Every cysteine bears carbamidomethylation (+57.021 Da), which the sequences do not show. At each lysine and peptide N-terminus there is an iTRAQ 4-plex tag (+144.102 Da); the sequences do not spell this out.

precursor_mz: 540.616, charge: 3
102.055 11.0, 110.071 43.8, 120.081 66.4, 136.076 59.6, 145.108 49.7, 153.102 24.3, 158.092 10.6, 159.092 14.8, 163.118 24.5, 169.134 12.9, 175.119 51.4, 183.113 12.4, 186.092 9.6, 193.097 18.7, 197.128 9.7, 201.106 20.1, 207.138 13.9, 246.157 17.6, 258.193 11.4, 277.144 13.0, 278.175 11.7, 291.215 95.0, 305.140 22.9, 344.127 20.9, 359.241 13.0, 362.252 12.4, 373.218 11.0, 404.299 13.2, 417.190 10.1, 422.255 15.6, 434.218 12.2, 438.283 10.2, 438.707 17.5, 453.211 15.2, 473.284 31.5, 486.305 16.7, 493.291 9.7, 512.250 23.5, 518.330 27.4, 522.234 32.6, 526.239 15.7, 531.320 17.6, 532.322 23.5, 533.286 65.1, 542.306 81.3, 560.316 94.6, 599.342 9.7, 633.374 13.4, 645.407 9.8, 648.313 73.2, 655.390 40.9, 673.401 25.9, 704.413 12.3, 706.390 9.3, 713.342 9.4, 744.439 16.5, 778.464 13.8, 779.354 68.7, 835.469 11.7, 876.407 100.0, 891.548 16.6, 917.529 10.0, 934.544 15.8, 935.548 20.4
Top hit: TLGGSIAPMDVCVR
Match confidence: 0.99
Modifications: only the fixed ones
Explained intensity: 49%
Bonds covered: 11 of 13
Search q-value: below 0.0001
Observed mass: 1618.826 Da
Residues the ladder does not order: C12-V13
Fragment ions: y7 (876.41); b5 (560.32); b5-H2O (542.31); y5 (648.31); y6 (779.35); y4 (533.29); y1 (175.12); tag ion (145.11); b6-H2O (655.39); b4 (473.28); b6 (673.40); a5 (532.32); int. PMD (344.13); b1 (246.16); y7(2+) (438.71); b7 (744.44); b2 (359.24); y3 (434.22); y1-NH3 (158.09); y3-NH3 (417.19); a6 (645.41)

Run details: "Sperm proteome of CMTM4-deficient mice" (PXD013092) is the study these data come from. The sample was prepared from Mus musculus. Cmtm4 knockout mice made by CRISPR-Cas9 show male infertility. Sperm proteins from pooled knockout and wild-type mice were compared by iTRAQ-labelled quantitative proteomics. The sample: material: sperm; itraq mix: Cmtm4 knockout and wild type. The digesting enzyme was trypsin. MS/MS acquired on Q Exactive.